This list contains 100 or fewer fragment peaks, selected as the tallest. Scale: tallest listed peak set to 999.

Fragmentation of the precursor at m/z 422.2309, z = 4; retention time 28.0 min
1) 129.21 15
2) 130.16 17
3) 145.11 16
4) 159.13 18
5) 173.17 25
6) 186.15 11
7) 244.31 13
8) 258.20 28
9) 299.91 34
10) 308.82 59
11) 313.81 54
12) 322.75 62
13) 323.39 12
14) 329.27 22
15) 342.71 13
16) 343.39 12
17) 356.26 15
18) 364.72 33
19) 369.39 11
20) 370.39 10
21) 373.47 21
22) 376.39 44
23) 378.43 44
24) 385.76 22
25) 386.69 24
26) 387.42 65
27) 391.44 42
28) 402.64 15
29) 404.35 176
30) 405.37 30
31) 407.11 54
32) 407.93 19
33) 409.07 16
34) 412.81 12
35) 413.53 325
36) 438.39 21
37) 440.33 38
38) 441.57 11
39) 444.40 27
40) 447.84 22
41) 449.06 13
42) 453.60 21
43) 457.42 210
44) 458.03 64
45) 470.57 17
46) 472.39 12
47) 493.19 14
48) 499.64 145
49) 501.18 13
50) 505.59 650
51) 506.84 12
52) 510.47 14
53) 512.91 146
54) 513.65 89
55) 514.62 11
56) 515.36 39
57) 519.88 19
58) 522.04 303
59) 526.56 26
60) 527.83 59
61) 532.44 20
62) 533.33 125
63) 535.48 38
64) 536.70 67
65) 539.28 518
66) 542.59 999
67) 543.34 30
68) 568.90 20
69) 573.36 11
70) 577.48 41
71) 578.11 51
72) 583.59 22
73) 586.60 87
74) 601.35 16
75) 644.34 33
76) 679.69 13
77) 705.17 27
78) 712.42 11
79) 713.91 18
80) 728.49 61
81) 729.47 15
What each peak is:
173.17  b2
364.72  y7(2+)
404.35  y4
405.37  y4 iso1
457.42  y9(2+)
499.64  y13-H2O(3+) or y13-NH3(3+)
505.59  y13(3+)
512.91  y10-H2O(2+)
522.04  y10(2+)
533.33  y14-H2O(3+) or y14-NH3(3+)
539.28  y14(3+)
586.60  y11(2+)
644.34  b5
728.49  y7
729.47  y7 iso1
What it could be: {"ATRWEEGKPVQGSLK": "secure, 99%"}
Modified residues: none
Elemental formula: C74H120N22O23
Calculated mass: 1684.8897 Da
Precursor mass error: +2.9 ppm
Intensity explained: 46%
Cleavages seen: 7 of 14
Order not fixed by the main ion series: R3-W4, G7-K8, P9-Q11, G12-K15

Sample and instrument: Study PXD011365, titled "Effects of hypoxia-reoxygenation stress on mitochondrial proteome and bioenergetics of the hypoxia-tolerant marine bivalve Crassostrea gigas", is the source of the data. Sampled organism(s): Magallana gigas. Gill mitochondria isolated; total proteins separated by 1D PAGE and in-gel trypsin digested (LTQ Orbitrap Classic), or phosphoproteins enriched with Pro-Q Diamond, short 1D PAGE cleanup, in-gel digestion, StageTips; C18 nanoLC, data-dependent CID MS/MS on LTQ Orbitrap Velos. Sample conditions: material: gill mitochondria. The enzyme used for digestion was trypsin. Spectra were acquired by CID fragmentation. Fragment tolerance: 0.5 m/z.